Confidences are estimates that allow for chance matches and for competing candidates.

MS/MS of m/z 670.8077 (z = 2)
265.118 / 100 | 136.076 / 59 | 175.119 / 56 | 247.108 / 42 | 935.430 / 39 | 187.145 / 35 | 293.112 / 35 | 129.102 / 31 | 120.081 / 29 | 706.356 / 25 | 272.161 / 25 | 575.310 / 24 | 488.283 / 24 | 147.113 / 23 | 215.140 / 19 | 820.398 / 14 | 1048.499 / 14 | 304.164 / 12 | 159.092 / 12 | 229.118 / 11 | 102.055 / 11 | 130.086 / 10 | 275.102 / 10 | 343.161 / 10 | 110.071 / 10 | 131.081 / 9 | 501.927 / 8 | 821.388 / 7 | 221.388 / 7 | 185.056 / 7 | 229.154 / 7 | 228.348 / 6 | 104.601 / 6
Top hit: EYLDNMSALER (99%)
PTMs: none | Calculated mass: 1339.6078 Da | Error: -5.2 ppm | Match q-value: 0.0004 | Source protein: Elongation factor 1-alpha (SMACR_03426, A0A8S8ZCE2) | Position in protein: 515-525 | Species: Sordaria macrospora | Order not fixed by the main ion series: E1-Y2, A8-L9
Matched peaks:
m/z 102.06: a1
m/z 136.08: immonium Y
m/z 175.12: y1
m/z 229.12: internal-LD
m/z 265.12: a2
m/z 272.16: internal-SAL
m/z 275.10: b2-H2O
m/z 293.11: b2
m/z 304.16: y2
m/z 343.16: internal-LDN
m/z 488.28: y4
m/z 575.31: y5
m/z 706.36: y6
m/z 820.40: y7
m/z 935.43: y8
m/z 1048.50: y9

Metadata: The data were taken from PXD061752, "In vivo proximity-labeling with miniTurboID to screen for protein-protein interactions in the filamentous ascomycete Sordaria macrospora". The sample was obtained from Sordaria macrospora. Experimental condition: material: mycelium, biotin affinity-enriched proteins; medium: Biomalt maize medium. Protein cleavage by trypsin. Acquisition was done on Q Exactive HF. The software merged each recognised isotope cluster into one peak at charge 1.